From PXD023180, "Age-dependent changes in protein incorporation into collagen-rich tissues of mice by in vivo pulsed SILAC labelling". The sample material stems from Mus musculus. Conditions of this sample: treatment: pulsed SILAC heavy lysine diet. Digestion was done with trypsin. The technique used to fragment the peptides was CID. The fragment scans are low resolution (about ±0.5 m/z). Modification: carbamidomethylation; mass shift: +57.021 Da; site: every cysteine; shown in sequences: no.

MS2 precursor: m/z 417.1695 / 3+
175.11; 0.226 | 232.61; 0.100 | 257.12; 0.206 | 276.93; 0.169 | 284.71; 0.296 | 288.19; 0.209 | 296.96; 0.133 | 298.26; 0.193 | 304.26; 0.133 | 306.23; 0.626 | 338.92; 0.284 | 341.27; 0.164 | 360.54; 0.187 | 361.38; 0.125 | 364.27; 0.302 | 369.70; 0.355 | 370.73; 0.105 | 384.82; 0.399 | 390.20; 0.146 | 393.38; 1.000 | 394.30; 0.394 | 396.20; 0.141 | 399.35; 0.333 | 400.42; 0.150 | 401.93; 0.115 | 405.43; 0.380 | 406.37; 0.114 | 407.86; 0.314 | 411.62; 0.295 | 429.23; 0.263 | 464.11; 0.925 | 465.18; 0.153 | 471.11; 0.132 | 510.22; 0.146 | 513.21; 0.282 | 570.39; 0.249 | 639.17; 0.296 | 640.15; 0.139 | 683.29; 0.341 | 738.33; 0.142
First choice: NHEEEM(ox)ASMR, probability 0.99
Modified residues: oxidation on M6
Elemental formula: C47H76N16O20S2
Theoretical neutral mass: 1248.4863 Da
Share of listed intensity explained: 42%
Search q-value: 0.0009
Species: Mus musculus
Measured neutral mass: 1248.487 Da
Order taken from the database: N1-E4, S8-M9
Matched peaks:
* 175.11 = y1
* 232.61 = y4^2+
* 288.19 = y2-H2O
* 306.23 = y2 or y5^2+
* 384.82 = b6-H2O^2+
* 393.38 = y3
* 429.23 = b7^2+
* 464.11 = y4
* 465.18 = y4 M+1
* 510.22 = b4
* 639.17 = b5
* 640.15 = b5 M+1